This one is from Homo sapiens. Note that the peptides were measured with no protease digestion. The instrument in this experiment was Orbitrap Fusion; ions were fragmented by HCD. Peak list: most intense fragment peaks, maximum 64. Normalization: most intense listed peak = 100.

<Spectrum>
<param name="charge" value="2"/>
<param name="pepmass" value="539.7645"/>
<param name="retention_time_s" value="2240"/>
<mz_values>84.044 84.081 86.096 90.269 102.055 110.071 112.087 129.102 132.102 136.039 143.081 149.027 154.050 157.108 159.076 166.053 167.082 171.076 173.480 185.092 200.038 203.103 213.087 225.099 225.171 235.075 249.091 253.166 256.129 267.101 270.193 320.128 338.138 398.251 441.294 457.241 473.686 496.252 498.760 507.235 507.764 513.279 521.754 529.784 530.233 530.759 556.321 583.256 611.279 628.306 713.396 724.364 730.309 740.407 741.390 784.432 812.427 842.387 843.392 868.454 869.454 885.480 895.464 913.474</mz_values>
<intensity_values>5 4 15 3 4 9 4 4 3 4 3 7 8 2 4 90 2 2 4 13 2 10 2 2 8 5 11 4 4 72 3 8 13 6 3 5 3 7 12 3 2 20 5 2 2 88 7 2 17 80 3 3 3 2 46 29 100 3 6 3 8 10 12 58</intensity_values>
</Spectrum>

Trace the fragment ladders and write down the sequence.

The precursor ion at m/z 539.7645 carries charge 2+, so its neutral mass is 1077.514 Da.

The y series is read from the C-terminus and starts from water plus a proton (19.018):
y1 166.053: +147.035 = M(+15.99)
y2 267.101: +101.048 = T
y3 338.138: +71.037 = A
How far from the last y ion to MH+? 740.38 = residues left unassigned

With a proton (1.007) as the starting point, the b ladder from the N-terminus reads:
b2 270.193: +269.186 = maybe L/I + R; order not shown
b3 398.251: +128.058 = Q
b4 513.279: +115.028 = D
b5 628.306: +115.027 = D
b6 741.390: +113.084 = L/I
b7 812.427: +71.037 = A
b8 913.474: +101.047 = T
Interval from the last b ion to the full peptide (MH+ less H2O): 147.04 = M(+15.99)

These steps get as far as {269.186}QDDLATM(+15.99), leaving the gaps open. Read L as L or I.

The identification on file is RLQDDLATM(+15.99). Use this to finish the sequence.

RL accounts for the 269.186 gap (calc. 269.185).
Its calculated mass is 1077.512 Da, and the precursor gives 1077.514.

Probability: 0.99
Explained peaks: [(84.04, "imm. Q-NH3"), (86.10, "imm. L/I"), (102.06, "y1-CH4SO+"), (112.09, "imm. R-NH3"), (166.05, "y1+"), (203.10, "y2-CH4SO+"), (249.09, "y2-H2O+"), (253.17, "b2-NH3+"), (267.10, "y2+"), (270.19, "b2+"), (320.13, "y3-H2O+"), (338.14, "y3+"), (398.25, "b3+"), (457.24, "b8++"), (496.25, "b4-NH3+"), (507.76, "precursor-CH4SO++"), (513.28, "b4+"), (530.76, "precursor-H2O++"), (611.28, "b5-NH3+"), (628.31, "b5+"), (713.40, "a6+"), (724.36, "b6-NH3+"), (741.39, "b6+"), (784.43, "a7+"), (812.43, "b7+"), (885.48, "a8+"), (895.46, "b8-H2O+"), (913.47, "b8+")]